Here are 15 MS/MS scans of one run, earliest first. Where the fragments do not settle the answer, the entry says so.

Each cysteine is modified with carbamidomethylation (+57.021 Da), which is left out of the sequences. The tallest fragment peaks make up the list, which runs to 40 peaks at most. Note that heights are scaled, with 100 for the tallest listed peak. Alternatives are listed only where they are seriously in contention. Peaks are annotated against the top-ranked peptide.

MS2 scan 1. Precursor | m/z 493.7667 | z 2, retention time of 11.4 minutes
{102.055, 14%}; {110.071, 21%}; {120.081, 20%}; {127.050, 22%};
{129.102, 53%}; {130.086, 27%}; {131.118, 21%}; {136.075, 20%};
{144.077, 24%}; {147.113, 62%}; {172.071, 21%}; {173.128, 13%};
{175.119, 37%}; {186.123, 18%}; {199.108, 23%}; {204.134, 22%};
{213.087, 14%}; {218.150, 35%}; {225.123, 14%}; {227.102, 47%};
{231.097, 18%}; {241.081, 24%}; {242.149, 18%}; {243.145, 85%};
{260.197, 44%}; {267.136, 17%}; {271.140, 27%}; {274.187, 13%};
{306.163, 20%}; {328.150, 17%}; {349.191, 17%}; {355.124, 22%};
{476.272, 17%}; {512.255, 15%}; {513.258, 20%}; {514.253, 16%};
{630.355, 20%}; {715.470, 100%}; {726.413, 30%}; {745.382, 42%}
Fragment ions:
y1: 175.119
y2: 274.187
y6: 630.355
y7: 745.382
b2: 242.149
b2-NH3: 225.123
E immonium: 102.055
Sequence: LQDGAEVVR, probability 0.90
Mods: none
Cleavages seen: 4 of 8
Observed mass: 985.519 Da

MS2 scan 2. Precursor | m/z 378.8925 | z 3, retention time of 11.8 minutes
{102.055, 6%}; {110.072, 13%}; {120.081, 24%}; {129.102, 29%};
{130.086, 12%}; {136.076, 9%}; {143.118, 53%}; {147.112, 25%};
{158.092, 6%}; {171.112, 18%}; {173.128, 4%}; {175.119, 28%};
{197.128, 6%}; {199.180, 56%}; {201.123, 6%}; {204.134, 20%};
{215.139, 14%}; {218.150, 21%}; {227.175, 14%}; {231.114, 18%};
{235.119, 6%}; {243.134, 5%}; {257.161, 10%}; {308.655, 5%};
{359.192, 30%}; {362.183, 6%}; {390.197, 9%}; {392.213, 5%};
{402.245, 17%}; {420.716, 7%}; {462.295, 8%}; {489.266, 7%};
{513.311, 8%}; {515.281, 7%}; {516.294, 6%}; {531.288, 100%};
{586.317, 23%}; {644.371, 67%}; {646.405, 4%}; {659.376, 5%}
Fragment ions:
y1: 147.112
y2: 218.150
y4: 390.197
y5: 489.266
y7: 659.376
b6: 646.405
y1-H2O: 129.102
y1-NH3: 130.086
y2-NH3: 201.123
b5-NH3: 516.294
H immonium: 110.072
Sequence: KPHLGIVGDAK, probability 0.99
Mods: none
Cleavages seen: 5 of 10
Observed mass: 1133.656 Da

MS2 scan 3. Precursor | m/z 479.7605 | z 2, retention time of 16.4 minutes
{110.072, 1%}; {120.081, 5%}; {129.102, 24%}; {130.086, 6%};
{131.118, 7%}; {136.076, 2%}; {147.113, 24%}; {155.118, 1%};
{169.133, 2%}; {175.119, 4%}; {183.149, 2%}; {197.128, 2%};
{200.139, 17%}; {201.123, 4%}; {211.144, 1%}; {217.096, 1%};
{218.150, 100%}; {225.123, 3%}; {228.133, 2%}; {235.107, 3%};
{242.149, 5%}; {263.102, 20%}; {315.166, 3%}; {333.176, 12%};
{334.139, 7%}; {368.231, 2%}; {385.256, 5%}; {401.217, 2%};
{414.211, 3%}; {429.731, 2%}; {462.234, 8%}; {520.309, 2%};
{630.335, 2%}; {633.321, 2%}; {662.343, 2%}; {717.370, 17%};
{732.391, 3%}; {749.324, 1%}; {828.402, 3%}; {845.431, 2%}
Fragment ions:
y1: 175.119
y3: 385.256
y5: 630.335
y6: 717.370
y7: 845.431
b2: 242.149
y3-NH3: 368.231
y7-NH3: 828.402
y7-H2O^2: 414.211
b2-NH3: 225.123
Sequence: LQSNMPLR, probability 0.90
Mods: none
Cleavages seen: 5 of 7
Protein match: Mevalonate kinase (At5g27450, P46086)
Species: Arabidopsis thaliana
Observed mass: 957.506 Da

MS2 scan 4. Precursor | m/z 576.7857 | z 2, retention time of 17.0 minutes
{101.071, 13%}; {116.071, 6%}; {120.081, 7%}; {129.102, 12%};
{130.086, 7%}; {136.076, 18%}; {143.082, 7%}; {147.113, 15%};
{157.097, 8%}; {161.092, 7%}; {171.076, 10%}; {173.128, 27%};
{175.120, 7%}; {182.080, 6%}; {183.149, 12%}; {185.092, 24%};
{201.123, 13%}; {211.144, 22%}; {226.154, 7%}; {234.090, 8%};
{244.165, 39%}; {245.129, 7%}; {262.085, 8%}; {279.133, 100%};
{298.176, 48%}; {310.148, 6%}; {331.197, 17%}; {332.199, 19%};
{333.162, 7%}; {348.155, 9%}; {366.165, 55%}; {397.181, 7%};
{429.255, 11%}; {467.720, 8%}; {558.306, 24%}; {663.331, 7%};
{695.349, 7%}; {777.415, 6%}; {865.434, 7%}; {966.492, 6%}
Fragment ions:
y1: 116.071
y3: 310.148
y4: 397.181
y7: 695.349
b2: 201.123
y9-H2O^2: 467.720
a2: 173.128
Q immonium: 101.071
Sequence: SLQEAVQSHGP, probability 0.90
Mods: none
Cleavages seen: 5 of 10
Observed mass: 1151.557 Da

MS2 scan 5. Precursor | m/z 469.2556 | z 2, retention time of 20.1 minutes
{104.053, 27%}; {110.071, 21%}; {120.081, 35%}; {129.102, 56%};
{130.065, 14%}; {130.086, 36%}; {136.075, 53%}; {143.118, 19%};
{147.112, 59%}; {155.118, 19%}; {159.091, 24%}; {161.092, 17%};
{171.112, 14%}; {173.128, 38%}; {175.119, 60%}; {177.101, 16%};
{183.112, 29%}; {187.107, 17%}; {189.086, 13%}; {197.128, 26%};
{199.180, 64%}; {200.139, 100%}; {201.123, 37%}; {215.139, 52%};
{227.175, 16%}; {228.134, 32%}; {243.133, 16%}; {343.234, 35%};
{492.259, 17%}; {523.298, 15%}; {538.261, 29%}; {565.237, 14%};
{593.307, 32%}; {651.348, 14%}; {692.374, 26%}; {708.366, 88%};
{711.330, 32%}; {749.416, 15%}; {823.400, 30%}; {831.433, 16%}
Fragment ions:
y1: 147.112
y6: 749.416
b2: 189.086
y1-H2O: 129.102
y1-NH3: 130.086
a2: 161.092
F immonium: 120.081
Sequence: TSVQEFVK, probability 0.55; or none of these, probability 0.45
Observed mass: 936.497 Da

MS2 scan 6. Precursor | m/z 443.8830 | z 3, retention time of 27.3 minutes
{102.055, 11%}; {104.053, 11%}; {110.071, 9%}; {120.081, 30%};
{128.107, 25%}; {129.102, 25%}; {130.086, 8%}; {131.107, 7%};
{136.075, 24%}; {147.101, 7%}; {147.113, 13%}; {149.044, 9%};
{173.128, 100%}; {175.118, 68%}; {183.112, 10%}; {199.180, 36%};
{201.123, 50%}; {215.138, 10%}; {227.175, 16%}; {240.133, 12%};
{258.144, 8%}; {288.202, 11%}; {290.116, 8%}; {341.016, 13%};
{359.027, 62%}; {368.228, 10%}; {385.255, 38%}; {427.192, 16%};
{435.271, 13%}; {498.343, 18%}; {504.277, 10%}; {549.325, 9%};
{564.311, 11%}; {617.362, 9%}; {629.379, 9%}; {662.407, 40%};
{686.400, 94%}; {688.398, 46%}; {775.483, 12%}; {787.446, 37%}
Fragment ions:
y1: 175.118
y2: 288.202
y3: 435.271
y4: 564.311
E immonium: 102.055
F immonium: 120.081
Y immonium: 136.075
Sequence: TDKEYEEFLR, probability 0.90
Mods: none
Cleavages seen: 4 of 9
Observed mass: 1328.627 Da
Likely interfering peptide: VTGMIPLR, charge 2, m/z 443.76; its peaks: b2 201.123, b3 258.144, y3 385.255, y4 498.343, y5 629.379, y6 686.400, y7 787.446

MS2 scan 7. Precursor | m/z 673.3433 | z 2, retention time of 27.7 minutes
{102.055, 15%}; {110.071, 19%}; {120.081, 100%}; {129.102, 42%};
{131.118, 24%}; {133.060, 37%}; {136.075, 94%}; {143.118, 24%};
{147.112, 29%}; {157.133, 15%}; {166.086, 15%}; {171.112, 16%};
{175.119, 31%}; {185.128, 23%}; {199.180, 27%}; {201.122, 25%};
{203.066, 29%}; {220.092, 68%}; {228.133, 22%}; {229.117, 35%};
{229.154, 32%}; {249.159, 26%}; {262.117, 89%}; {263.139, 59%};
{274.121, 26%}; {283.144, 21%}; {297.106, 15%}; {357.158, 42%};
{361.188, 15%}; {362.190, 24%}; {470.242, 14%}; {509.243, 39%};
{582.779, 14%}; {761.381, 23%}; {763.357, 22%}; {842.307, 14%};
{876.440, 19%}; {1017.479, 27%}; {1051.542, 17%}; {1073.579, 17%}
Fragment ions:
y1: 175.119
y7: 763.357
y8: 876.440
b3: 357.158
b4: 470.242
Sequence: CPVLIVTGDTDR, probability 0.90
Mods: only the fixed ones
Cleavages seen: 4 of 11
Observed mass: 1344.672 Da

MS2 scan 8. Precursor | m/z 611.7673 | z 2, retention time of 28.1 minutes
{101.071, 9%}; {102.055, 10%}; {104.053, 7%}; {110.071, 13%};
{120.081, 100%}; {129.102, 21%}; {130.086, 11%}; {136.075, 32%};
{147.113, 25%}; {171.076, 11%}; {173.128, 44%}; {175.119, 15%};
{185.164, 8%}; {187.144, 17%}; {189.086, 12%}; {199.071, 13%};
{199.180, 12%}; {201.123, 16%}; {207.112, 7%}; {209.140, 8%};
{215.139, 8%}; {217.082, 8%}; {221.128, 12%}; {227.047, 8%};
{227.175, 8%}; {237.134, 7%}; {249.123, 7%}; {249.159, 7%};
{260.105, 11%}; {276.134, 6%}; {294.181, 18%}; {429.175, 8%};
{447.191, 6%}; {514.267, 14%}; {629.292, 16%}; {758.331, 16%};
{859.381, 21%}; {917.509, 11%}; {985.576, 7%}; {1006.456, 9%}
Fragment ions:
y1: 147.113
y2: 294.181
y4: 514.267
y5: 629.292
y6: 758.331
y7: 859.381
y8: 1006.456
b2: 217.082
y1-H2O: 129.102
y1-NH3: 130.086
b2-H2O: 199.071
b4-H2O: 447.191
a1: 102.055
a2: 189.086
int FT-CO: 221.128
int FT: 249.123
F immonium: 120.081
Y immonium: 136.075
Sequence: ESFTEDGYFK, probability 0.99
Mods: none
Cleavages seen: 7 of 9
Observed mass: 1221.520 Da

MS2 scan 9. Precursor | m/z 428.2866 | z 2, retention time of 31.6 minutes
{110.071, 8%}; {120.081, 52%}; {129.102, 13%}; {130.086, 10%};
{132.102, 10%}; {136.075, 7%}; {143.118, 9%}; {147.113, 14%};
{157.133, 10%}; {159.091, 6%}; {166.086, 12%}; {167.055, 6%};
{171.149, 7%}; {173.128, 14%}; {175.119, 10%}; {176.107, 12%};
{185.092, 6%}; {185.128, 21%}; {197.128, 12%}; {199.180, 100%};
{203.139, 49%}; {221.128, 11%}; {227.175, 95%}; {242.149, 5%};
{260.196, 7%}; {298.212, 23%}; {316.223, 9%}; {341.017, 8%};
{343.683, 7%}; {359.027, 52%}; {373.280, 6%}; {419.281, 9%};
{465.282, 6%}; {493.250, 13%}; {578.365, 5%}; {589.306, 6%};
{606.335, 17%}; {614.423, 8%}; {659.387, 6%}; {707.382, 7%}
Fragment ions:
y1: 147.113
y2: 260.196
y3: 373.280
y6: 614.423
b2: 242.149
y1-H2O: 129.102
y1-NH3: 130.086
b5-H2O: 465.282
b6-H2O: 578.365
precursor-H2O^2: 419.281
Sequence: QLAAVLLK, probability 0.90
Mods: none
Cleavages seen: 4 of 7
Observed mass: 854.559 Da

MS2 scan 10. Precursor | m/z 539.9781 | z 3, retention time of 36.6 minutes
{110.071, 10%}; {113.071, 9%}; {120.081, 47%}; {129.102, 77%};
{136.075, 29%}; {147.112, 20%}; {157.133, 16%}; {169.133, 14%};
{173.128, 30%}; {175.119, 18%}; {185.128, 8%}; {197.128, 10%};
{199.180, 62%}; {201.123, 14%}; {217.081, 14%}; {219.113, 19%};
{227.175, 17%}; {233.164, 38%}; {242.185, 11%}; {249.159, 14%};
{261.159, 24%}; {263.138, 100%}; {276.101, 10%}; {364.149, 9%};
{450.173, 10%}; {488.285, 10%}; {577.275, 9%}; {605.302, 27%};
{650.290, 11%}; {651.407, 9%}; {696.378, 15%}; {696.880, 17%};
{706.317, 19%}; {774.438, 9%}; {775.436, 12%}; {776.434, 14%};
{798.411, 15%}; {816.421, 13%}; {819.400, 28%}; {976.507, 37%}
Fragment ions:
y1: 147.112
y9: 976.507
y13^2: 696.378
b2: 227.175
y1-H2O: 129.102
y2-H2O: 242.185
a2: 199.180
int DTF: 364.149
F immonium: 120.081
y13^2 13C: 696.880
Sequence: LLSSLKPDTFQGAIK, probability 0.60; or none of these, probability 0.40
Observed mass: 1616.912 Da

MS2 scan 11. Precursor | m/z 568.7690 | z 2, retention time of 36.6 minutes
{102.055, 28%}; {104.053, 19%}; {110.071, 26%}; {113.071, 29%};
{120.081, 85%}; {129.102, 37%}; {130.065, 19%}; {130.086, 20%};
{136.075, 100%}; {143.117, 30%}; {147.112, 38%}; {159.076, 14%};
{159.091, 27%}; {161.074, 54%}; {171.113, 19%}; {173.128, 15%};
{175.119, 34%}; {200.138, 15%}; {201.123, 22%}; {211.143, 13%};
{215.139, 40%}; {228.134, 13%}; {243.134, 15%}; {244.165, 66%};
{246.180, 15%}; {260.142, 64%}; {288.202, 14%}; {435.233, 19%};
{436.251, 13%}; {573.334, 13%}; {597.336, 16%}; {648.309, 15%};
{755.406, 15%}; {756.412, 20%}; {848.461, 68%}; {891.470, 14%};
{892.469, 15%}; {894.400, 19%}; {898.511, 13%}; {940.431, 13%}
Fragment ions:
y1: 147.112
y8: 894.400
b2: 243.134
y1-H2O: 129.102
y1-NH3: 130.086
y2-H2O: 200.138
y2-NH3: 201.123
a2: 215.139
E immonium: 102.055
M immonium: 104.053
Sequence: IEDLADMMAK, probability 0.60; or none of these, probability 0.40
Observed mass: 1135.523 Da

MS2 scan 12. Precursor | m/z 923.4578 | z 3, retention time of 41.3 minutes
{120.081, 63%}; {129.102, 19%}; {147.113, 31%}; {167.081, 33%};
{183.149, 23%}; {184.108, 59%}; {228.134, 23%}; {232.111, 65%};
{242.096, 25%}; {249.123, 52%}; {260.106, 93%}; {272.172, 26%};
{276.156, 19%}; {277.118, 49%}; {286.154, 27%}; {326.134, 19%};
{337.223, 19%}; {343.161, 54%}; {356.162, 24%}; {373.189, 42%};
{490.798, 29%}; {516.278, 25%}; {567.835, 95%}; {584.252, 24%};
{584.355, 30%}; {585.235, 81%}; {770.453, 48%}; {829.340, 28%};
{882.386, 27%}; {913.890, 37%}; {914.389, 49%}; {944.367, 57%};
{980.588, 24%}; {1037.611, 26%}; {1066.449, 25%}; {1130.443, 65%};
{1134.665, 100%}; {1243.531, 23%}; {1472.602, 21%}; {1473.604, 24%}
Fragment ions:
y2: 272.172
y5: 584.355
y7: 770.453
y9: 980.588
y9^2: 490.798
y10: 1037.611
y11: 1134.665
y11^2: 567.835
b2: 277.118
a2: 249.123
int GGI: 228.134
F immonium: 120.081
Sequence: FEDQSETSSSHGGITAPGPISVAQLPR, probability 0.90
Mods: none
Cleavages seen: 7 of 26
Observed mass: 2767.352 Da
Likely interfering peptide: QMINDLWDEM[+15.9949]NYEK, charge 2, m/z 922.89; its peaks: y1 147.113, b2 260.106, y2 276.156, b3 373.189, y6 829.340, y7 944.367, y8 1130.443, y9 1243.531, y11 1472.602

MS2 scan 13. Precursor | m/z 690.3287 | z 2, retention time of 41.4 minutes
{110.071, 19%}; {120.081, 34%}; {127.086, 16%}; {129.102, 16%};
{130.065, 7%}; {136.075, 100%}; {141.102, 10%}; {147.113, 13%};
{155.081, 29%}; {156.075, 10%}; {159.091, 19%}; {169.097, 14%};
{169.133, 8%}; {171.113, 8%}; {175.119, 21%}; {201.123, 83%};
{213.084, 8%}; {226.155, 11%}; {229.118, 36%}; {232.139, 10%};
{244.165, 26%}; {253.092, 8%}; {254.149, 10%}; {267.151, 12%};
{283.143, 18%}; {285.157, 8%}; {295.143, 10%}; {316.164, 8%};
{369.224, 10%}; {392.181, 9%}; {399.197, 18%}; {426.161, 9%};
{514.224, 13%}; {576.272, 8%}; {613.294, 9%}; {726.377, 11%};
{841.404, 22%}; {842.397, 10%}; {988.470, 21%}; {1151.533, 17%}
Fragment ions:
y1: 147.113
y3: 399.197
y4: 514.224
y5: 613.294
y6: 726.377
y7: 841.404
y8: 988.470
y9: 1151.533
y9^2: 576.272
b2: 229.118
b3: 392.181
y1-H2O: 129.102
a2: 201.123
int DH: 253.092
H immonium: 110.071
F immonium: 120.081
Y immonium: 136.075
Sequence: DIYFDLVDHDK, probability 0.99
Mods: none
Cleavages seen: 8 of 10
Observed mass: 1378.643 Da

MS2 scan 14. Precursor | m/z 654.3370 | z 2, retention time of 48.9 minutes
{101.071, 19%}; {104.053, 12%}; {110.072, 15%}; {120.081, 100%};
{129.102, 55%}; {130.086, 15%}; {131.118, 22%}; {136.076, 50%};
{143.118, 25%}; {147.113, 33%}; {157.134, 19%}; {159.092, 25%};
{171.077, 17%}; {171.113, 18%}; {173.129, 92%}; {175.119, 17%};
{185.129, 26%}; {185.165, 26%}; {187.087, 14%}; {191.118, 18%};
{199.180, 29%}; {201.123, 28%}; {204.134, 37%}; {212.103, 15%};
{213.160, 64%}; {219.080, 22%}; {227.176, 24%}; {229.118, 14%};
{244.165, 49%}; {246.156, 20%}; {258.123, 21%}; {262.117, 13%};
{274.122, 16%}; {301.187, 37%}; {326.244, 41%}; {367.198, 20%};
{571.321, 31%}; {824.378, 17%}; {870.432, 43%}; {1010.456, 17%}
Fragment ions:
y1: 175.119
y6: 824.378
y7: 1010.456
b2: 185.129
a2: 157.134
Y immonium: 136.076
W immonium: 159.092
Sequence: LALWEDYELR, probability 0.90
Mods: none
Cleavages seen: 4 of 9
Observed mass: 1306.659 Da

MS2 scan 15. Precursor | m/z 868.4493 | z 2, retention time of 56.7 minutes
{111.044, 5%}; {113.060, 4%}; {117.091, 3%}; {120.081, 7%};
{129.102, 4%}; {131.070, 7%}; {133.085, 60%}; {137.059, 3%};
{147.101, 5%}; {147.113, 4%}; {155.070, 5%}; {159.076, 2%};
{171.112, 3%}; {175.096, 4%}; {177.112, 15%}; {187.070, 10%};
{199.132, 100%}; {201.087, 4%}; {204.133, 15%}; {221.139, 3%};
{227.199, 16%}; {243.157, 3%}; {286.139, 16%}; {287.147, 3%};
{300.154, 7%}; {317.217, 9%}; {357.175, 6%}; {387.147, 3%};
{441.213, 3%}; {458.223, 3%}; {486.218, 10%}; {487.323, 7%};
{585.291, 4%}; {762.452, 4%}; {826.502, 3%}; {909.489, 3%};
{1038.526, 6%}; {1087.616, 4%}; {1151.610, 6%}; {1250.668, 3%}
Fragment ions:
y1: 147.113
y2: 204.133
y3: 317.217
y5: 487.323
y7: 762.452
y8: 909.489
y9: 1038.526
y10: 1151.610
y11: 1250.668
b2: 187.070
b3: 286.139
b4: 357.175
b5: 486.218
b6: 585.291
y1-H2O: 129.102
y10-CH4SO: 1087.616
a2: 159.076
a5: 458.223
int VAE: 300.154
F immonium: 120.081
Sequence: DAVAEVLEM[+15.9949]FQGLLGK, probability 0.99
Mods: oxidation on M9
Cleavages seen: 12 of 15
Observed mass: 1734.884 Da

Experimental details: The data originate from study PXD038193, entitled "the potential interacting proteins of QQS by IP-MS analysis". The sample analysed here came from Arabidopsis thaliana. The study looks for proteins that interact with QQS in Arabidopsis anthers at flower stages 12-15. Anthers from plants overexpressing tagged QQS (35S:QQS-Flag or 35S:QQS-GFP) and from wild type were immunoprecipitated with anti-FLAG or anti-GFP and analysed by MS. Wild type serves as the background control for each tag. Conditions of this sample: material: anthers; time: flower stage 12-15; genotype: wild type; extract: anti-FLAG immunoprecipitation. Cleaved with trypsin. Note that the data were acquired on LTQ with HCD fragmentation.